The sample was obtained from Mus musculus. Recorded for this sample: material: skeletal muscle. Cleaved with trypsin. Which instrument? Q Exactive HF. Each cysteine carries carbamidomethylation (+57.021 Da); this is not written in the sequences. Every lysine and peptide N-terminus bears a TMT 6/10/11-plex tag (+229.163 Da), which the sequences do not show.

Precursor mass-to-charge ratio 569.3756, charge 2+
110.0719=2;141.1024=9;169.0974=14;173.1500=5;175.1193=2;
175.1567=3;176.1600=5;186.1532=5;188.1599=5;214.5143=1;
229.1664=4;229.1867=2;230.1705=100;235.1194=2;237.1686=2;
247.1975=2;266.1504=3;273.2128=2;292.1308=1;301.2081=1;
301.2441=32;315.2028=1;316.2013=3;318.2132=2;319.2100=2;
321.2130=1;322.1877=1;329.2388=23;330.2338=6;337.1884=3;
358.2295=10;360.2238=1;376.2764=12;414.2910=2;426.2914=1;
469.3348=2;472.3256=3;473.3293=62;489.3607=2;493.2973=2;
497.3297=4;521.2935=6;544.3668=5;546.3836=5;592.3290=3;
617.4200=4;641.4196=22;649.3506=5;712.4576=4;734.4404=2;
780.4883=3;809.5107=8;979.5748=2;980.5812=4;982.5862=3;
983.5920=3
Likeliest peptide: VPAPAPK - confident
Chemical formula: C48[13C]8H94N10[15N]2O12
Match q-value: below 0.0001
Protein: Titin (Ttn, A2ASS6)
Position in protein: 10468-10474
Measured neutral mass: 1136.737 Da
Order not shown by the fragments: none
Identified fragments:
m/z 230.1705: tag ion
m/z 473.3293: y2
m/z 301.2441: a1
m/z 329.2388: b1
m/z 641.4196: y4
m/z 169.0974: internal PA
m/z 376.2764: y1
m/z 141.1024: internal PA-CO
m/z 809.5107: y6
m/z 544.3668: y3
m/z 712.4576: y5
m/z 497.3297: b3
m/z 266.1504: internal PAP
m/z 337.1884: internal PAPA
m/z 469.3348: a3
m/z 426.2914: b2
m/z 321.2130: y4++